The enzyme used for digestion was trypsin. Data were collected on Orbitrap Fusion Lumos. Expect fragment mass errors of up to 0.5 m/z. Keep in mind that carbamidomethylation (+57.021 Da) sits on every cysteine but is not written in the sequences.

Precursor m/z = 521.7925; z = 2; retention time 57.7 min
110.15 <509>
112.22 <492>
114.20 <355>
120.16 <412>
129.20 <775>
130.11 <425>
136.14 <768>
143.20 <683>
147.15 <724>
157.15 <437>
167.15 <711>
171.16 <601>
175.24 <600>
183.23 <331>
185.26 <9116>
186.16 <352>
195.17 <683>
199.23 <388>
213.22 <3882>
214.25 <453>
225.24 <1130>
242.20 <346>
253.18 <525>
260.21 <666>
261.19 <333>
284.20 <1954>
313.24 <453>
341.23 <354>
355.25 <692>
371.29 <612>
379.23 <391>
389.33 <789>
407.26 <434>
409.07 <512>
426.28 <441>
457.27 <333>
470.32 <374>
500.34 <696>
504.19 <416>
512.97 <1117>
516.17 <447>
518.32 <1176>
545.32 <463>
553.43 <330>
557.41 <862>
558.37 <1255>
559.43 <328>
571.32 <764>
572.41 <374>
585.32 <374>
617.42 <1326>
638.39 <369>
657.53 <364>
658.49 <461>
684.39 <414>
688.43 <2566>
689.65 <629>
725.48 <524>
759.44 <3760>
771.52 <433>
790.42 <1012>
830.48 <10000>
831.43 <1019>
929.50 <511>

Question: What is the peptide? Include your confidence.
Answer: [Acetyl]-AVAAAVEELK - good, 85%

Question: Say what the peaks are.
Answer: 114.20 = b1, 129.20 = y1-H2O, 147.15 = y1, 185.26 = a2, 195.17 = b2-H2O, 213.22 = b2, 242.20 = y2-H2O, 260.21 = y2, 284.20 = b3, 355.25 = b4, 389.33 = y3, 426.28 = b5, 500.34 = y4-H2O, 512.97 = precursor-H2O(2+), 518.32 = y4, 617.42 = y5, 688.43 = y6, 759.44 = y7, 830.48 = y8, 831.43 = y8 isotope, 929.50 = y9

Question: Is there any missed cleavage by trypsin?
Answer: There are none.

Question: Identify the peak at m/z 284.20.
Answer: Ion: b3. m/z: 284.20. Corresponds to the first 3 residues (AVA), charge 1+.

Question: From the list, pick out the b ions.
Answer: b1, b2, b3, b4 and b5.